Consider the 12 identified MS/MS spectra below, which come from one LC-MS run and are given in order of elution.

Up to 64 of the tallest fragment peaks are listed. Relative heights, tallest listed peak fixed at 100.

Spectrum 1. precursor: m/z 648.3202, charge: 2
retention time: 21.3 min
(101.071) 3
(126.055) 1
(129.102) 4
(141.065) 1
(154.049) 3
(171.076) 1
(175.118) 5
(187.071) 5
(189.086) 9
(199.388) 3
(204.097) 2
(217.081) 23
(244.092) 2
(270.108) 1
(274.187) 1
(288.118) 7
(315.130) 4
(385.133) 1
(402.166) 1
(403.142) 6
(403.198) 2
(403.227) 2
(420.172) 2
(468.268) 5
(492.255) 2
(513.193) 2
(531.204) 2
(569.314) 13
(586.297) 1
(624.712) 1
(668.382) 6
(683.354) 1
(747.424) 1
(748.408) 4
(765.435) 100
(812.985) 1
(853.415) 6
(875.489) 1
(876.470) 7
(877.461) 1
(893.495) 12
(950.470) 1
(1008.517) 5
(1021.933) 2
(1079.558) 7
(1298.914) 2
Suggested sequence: SEASYRAQVER
Probability correct: 90%
Competing matches: none
Bond coverage: 4 of 10; Source protein: Centrosomal protein of 44 kDa (A0A3Q0KNY6); Neutral mass: 1294.626 Da
Fragment matches: 217.081 b2+ | 189.086 a2+ | 1079.558 y9+ | 288.118 b3+ | 1008.517 y8+ | 175.118 y1+ | 101.071 immonium Q | 403.227 y3+ | 270.108 b3-H2O+

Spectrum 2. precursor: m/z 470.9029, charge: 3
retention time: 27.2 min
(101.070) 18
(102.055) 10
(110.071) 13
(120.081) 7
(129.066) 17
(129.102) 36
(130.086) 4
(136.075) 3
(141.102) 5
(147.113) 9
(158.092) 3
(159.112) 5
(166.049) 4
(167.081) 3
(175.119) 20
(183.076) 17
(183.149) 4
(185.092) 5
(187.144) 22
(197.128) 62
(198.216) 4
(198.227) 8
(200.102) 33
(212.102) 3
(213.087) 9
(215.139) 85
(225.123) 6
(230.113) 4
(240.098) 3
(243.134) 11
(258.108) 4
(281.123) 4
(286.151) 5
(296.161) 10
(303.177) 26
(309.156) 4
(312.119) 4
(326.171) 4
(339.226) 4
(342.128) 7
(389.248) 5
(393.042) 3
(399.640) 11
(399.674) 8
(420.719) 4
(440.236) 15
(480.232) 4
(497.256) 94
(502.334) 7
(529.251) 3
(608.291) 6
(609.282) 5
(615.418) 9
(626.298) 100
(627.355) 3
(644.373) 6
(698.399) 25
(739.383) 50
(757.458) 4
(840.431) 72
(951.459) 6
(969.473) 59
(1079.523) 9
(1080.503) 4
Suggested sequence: EIAQETLEGHQR
Probability correct: 99%
Competing matches: none
Bond coverage: 9 of 11; Source protein: Putative flotillin-1 (A0A3Q0KCQ0); Neutral mass: 1409.687 Da
Fragment matches: 626.298 y5+ | 497.256 y4+ | 215.139 a2+ | 840.431 y7+ | 969.473 y8+ | 739.383 y6+ | 200.102 internal AQ | 303.177 y2+ | 175.119 y1+ | 101.070 immonium Q | 440.236 y3+ | 110.071 immonium H | 243.134 b2+ | 296.161 b3-H2O+ | 102.055 a1+ | 1079.523 y9-H2O+ | 225.123 b2-H2O+ | 608.291 y5-H2O+ | 951.459 y8-H2O+ | 286.151 y2-NH3+ | 1080.503 y9-NH3+ | 480.232 y4-NH3+ | 230.113 internal QE-CO | 258.108 internal QE | 420.719 y7++ | 240.098 internal QE-H2O | 158.092 y1-NH3+

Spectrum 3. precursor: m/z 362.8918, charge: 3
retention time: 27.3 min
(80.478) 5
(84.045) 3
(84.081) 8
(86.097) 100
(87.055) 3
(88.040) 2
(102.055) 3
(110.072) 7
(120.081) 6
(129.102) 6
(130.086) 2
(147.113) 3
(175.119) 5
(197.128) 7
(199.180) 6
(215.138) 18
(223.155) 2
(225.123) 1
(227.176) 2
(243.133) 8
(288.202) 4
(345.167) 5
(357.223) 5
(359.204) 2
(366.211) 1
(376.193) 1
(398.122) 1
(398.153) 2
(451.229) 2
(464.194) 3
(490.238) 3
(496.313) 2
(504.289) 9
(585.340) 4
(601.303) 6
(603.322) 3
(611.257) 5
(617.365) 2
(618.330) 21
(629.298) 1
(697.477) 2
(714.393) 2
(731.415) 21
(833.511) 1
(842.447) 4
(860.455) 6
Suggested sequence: RLSIDINKK
Probability correct: 95%
Competing matches: none
Bond coverage: 4 of 8; Source protein: Rab GTPase domain-containing protein (A0A3Q0KDD7); Neutral mass: 1085.654 Da
Fragment matches: 86.097 immonium L/I | 84.081 immonium K-NH3 | 129.102 y1-H2O+ | 357.223 b3+ | 585.340 b5+ | 147.113 y1+ | 87.055 immonium N | 130.086 y1-NH3+ | 88.040 immonium D | 617.365 y5+
Probably co-isolated: ILELNSNRK, 3+, precursor 362.88. Ions: 227.176 b2+ | 504.289 y4+ | 618.330 y5+ | 731.415 y6+ | 860.455 y7+

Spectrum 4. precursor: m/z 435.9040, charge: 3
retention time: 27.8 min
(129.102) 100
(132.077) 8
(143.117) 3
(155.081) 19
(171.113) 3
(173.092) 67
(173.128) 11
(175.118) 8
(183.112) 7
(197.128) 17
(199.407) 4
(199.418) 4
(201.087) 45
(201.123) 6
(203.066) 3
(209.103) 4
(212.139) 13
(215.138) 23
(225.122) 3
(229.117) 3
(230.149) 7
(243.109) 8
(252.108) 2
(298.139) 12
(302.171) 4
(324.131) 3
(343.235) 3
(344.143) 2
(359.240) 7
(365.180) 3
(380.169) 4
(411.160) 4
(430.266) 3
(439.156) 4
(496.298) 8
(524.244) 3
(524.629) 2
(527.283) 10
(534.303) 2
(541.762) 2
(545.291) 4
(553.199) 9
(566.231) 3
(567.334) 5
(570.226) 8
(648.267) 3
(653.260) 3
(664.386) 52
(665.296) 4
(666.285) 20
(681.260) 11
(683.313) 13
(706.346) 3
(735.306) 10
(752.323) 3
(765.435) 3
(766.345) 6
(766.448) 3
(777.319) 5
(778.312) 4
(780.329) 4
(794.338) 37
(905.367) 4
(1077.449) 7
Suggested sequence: NQQGLTPAHIAR
Probability correct: 90%
Competing matches: none
Bond coverage: 7 of 11; Neutral mass: 1304.690 Da
Fragment matches: 664.386 y6+ | 496.298 y4+ | 175.118 y1+ | 243.109 b2+ | 359.240 y3+ | 567.334 y5+ | 411.160 b4-NH3+ | 524.244 b5-NH3+ | 765.435 y7+

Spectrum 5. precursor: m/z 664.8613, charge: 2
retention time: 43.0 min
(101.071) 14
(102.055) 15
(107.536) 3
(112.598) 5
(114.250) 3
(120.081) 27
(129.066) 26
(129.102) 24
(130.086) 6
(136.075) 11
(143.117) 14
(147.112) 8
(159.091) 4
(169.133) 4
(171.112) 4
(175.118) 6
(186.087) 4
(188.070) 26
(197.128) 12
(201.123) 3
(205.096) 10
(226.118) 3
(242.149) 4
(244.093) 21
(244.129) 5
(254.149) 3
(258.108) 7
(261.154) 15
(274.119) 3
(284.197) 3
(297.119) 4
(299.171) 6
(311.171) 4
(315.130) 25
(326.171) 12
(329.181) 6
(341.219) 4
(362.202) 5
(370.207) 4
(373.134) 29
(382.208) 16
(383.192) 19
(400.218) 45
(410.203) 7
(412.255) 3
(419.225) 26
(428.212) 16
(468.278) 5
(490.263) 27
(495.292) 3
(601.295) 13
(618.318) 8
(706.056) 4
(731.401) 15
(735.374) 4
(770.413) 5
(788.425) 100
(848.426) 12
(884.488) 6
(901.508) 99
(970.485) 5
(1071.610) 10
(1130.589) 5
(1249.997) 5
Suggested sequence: AGEGIIGLQAGTNK
Probability correct: 99%
Competing matches: none
Bond coverage: 12 of 13; Source protein: Calponin (A0A3Q0KL35); Neutral mass: 1327.708 Da
Fragment matches: 788.425 y8+ | 901.508 y9+ | 400.218 a5+ | 490.263 y5+ | 129.066 b2+ | 419.225 y4+ | 315.130 b4+ | 129.102 y1-H2O+ | 244.093 internal GEG | 428.212 b5+ | 102.055 immonium E | 731.401 y7+ | 261.154 y2+ | 101.071 a2+ | 143.117 internal GI-CO | 601.295 y6-NH3+ | 1071.610 y11+ | 618.318 y6+ | 147.112 y1+ | 410.203 b5-H2O+ | 258.108 b3+ | 884.488 y9-NH3+ | 130.086 y1-NH3+ | 299.171 internal GLQ | 244.129 y2-NH3+ | 362.202 y3+ | 770.413 y8-H2O+ | 242.149 internal LQ | 370.207 internal GLQA | 171.112 internal GI | 297.119 b4-H2O+ | 341.219 internal GIIG | 284.197 internal GII | 412.255 internal IGLQ

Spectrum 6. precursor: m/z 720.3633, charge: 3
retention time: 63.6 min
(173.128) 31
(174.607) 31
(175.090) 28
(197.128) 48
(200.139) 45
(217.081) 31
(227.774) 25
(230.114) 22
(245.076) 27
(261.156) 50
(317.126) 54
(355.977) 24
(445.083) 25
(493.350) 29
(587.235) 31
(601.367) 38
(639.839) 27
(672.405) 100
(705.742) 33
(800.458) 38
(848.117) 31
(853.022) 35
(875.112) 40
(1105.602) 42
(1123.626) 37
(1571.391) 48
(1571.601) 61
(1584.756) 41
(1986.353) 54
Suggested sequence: AMNLENAASESIQQANLLNK
Probability correct: 90%
Competing matches: none
Bond coverage: 5 of 19; Source protein: Myb domain-containing protein (A0A3Q0KHA3); Neutral mass: 2158.068 Da
Fragment matches: 672.405 y6+ | 317.126 b3+ | 261.156 y2+ | 800.458 y7+ | 601.367 y5+ | 175.090 a2+ | 230.114 internal AAS

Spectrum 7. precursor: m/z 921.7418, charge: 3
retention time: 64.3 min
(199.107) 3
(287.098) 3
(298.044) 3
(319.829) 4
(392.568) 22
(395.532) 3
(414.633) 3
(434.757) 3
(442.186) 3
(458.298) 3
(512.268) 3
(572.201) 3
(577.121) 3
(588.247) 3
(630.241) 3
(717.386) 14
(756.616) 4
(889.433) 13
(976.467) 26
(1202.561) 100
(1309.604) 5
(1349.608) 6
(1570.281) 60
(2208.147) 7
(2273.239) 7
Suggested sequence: DGNWNSQDVDGLIM(ox)PESGDSEQVVR
Probability correct: 90%
Competing matches: none
Bond coverage: 6 of 24; Neutral mass: 2762.204 Da
Fragment matches: 1202.561 y11+ | 976.467 y9+ | 717.386 y6+ | 889.433 y8+ | 1349.608 y12+ | 287.098 b3+

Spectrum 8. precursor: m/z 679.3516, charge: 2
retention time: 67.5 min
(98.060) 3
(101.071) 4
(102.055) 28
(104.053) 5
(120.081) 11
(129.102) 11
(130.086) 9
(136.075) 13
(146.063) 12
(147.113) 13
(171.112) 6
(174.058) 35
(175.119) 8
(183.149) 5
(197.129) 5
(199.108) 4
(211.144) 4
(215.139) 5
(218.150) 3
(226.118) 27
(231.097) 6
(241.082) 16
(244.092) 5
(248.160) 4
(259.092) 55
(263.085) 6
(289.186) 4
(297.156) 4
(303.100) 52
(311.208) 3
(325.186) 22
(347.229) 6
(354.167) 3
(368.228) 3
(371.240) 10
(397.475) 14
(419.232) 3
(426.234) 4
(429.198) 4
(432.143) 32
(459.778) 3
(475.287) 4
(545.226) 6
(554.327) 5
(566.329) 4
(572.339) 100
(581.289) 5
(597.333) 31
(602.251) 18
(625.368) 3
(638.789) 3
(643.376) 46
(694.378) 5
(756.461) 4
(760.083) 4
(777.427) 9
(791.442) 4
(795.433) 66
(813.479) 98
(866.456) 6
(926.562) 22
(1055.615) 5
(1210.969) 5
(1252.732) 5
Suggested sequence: (ac)-MEEIGLAPQVTK
Probability correct: 99%
Competing matches: none
Bond coverage: 11 of 11; Source protein: 26S proteasome regulatory subunit 6B (G4V9B5); Neutral mass: 1356.689 Da
Fragment matches: 572.339 y5+ | 813.479 y8+ | 259.092 internal EE | 303.100 b2+ | 643.376 y6+ | 174.058 b1+ | 432.143 b3+ | 102.055 immonium E | 226.118 internal PQ | 926.562 y9+ | 325.186 internal PQV | 602.251 b5+ | 241.082 internal EE-H2O | 147.113 y1+ | 146.063 a1+ | 129.102 y1-H2O+ | 130.086 y1-NH3+ | 545.226 b4+ | 347.229 y3+ | 231.097 internal EE-CO | 171.112 internal IG | 554.327 y5-H2O+ | 104.053 immonium M | 1055.615 y10+ | 429.198 internal EEIG | 101.071 immonium Q | 756.461 y7+ | 426.234 internal PQVT | 248.160 y2+ | 475.287 y4+ | 297.156 internal APQ | 625.368 y6-H2O+

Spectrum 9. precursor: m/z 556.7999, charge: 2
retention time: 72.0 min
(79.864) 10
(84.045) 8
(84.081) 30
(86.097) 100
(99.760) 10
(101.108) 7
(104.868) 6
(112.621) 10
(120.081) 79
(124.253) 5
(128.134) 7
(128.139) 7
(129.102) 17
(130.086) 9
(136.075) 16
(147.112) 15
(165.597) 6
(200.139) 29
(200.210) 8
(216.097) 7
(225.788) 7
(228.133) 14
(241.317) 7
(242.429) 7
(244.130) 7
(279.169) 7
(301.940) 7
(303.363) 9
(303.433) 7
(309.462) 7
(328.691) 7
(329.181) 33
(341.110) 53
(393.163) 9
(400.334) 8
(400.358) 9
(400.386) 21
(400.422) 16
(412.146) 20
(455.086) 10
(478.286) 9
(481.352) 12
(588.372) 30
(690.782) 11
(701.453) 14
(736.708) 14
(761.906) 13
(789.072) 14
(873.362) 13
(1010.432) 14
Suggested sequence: (pyro)-QDNALTNLLK
Probability correct: 90%
Competing matches: none
Bond coverage: 4 of 9; Neutral mass: 1111.585 Da
Fragment matches: 86.097 immonium L/I | 341.110 b3+ | 329.181 internal LTN | 84.081 immonium K-NH3 | 588.372 y5+ | 412.146 b4+ | 129.102 y1-H2O+ | 147.112 y1+ | 701.453 y6+ | 130.086 y1-NH3+ | 84.045 a1+ | 101.108 immonium K

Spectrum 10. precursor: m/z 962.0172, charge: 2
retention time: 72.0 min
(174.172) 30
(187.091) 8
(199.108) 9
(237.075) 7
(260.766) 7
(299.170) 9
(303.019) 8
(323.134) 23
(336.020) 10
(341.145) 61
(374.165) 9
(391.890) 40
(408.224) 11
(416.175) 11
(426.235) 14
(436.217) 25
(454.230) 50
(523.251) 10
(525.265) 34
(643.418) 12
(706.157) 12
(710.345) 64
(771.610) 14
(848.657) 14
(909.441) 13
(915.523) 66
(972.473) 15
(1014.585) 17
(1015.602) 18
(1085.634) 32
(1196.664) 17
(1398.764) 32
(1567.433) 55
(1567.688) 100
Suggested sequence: (pyro)-QQTLANAQAVSANVANLVK
Probability correct: 90%
Competing matches: none
Bond coverage: 8 of 18; Neutral mass: 1922.020 Da
Fragment matches: 915.523 y9+ | 710.345 b7+ | 341.145 b3+ | 454.230 b4+ | 525.265 b5+ | 1398.764 y14+ | 1085.634 y11+ | 436.217 b4-H2O+ | 323.134 b3-H2O+ | 1196.664 y12-NH3+ | 1014.585 y10+ | 426.235 a4+ | 909.441 b9+ | 643.418 y6+ | 299.170 internal LAN

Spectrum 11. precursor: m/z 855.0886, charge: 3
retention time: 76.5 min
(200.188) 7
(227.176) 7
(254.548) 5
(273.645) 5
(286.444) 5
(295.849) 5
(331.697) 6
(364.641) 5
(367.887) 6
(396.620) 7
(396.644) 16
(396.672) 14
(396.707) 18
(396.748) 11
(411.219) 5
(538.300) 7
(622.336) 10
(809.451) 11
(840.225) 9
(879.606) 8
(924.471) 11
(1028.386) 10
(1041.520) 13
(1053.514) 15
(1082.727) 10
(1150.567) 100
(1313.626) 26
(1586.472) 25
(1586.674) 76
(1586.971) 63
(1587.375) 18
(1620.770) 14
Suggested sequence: SDGYTILNISSVYPEDTGIYTVR
Probability correct: 90%
Competing matches: none
Bond coverage: 6 of 22; Neutral mass: 2562.244 Da
Fragment matches: 1150.567 y10+ | 1313.626 y11+ | 1053.514 y9+ | 809.451 y7+ | 924.471 y8+ | 538.300 y4+

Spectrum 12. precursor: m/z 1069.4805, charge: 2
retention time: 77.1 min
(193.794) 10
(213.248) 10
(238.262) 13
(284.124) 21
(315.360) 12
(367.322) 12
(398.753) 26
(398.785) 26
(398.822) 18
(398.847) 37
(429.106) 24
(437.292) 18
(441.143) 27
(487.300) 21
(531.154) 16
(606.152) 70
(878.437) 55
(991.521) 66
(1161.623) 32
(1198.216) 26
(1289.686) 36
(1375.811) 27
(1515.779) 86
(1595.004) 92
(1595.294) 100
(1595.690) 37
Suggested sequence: C(cam)DDMTPEGAAVISLQMGTNK
Probability correct: 90%
Competing matches: none
Bond coverage: 5 of 19; Source protein: Calponin (A0A3Q0KL35); Neutral mass: 2136.946 Da
Fragment matches: 1515.779 y15+ | 991.521 y9+ | 878.437 y8+ | 1289.686 y13+ | 1161.623 y11+ | 284.124 internal PEG

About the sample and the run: The sample was sourced from Schistosoma mansoni. Experimental condition: material: esophageal fragment of adult worm; time: adult, 45 days after mouse infection. Digestion was done with trypsin. Mass spectrometer: Q Exactive HF.